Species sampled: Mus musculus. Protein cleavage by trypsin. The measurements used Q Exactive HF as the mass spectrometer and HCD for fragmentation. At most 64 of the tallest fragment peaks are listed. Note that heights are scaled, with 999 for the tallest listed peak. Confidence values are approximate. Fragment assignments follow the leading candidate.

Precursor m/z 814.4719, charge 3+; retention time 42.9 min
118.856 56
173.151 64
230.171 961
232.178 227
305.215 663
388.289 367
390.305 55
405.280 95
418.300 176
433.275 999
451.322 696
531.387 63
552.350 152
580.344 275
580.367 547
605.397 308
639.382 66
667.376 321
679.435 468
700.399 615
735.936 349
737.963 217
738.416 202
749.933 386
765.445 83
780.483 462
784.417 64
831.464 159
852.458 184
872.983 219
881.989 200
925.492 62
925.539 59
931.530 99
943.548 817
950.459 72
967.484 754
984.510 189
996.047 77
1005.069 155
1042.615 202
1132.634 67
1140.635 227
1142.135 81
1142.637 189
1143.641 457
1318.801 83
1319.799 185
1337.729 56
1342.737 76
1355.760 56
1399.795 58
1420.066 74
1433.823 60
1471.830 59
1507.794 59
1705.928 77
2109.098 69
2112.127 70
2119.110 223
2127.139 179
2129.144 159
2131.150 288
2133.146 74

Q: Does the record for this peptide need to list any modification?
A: Yes: a TMTpro tag on the N-terminus, a TMTpro tag on K7 and a TMTpro tag on K13.

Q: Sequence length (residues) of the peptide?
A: Peptide length = 13 residues.

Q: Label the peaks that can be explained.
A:
- cleaved tag, 305.22
- a1+, 405.28
- b1+, 433.28
- y1+, 451.32
- a2+, 552.35
- b2+, 580.34
- y2+, 580.37
- a3+, 639.38
- b3+, 667.38
- y3+, 679.44
- b7++, 700.40
- y7++, 737.96
- b4+, 738.42
- b8++, 749.93
- y4+, 780.48
- b9++, 831.46
- b5+, 852.46
- b10-H2O++, 872.98
- b10++, 881.99
- y5-H2O+, 925.54
- b11++, 931.53
- y5+, 943.55
- b6-NH3+, 950.46
- b6+, 967.48
- b12++, 996.05
- y12++, 1005.07
- y6+, 1042.62
- b7+, 1399.80

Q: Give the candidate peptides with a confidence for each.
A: (+304.21)-QFSANDK(+304.21)VYTVEK(+304.21)
Certainty: confident

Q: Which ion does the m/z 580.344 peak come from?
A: The peak at m/z 580.344 is the ion b2+, which here means the first 2 residues (QF), charge 1+.

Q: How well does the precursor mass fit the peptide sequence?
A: A theoretical m/z of 814.4667 puts the error at +6.3 ppm.